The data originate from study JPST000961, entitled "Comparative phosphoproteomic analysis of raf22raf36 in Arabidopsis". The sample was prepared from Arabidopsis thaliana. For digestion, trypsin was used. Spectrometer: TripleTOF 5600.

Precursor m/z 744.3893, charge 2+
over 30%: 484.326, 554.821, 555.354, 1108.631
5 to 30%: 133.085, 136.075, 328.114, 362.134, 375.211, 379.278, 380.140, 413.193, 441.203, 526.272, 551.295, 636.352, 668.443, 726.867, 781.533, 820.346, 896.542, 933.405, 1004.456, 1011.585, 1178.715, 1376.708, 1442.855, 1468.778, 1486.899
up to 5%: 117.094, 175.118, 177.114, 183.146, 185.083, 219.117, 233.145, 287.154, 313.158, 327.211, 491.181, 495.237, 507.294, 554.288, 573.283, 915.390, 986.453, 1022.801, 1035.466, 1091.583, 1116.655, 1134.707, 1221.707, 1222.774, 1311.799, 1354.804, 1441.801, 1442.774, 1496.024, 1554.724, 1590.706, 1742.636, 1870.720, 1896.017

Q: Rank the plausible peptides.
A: DTYPDDLLAPVLR [secure, 99%]

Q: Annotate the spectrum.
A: 1108.631 y10, 555.354 y5, 484.326 y4, 554.821 y10²⁺, 781.533 y7, 668.443 y6, 136.075 immonium Y, 1004.456 b9, 328.114 int PDD, 636.352 y11²⁺, 1011.585 y9, 896.542 y8, 362.134 b3-H2O, 933.405 b8, 380.140 b3, 820.346 b7, 175.118 y1, 986.453 b9-H2O

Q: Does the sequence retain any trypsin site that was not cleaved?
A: Zero missed sites.

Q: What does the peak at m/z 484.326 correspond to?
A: Assignment for m/z 484.326: y4, i.e. the last 4 residues (PVLR), charge 1+.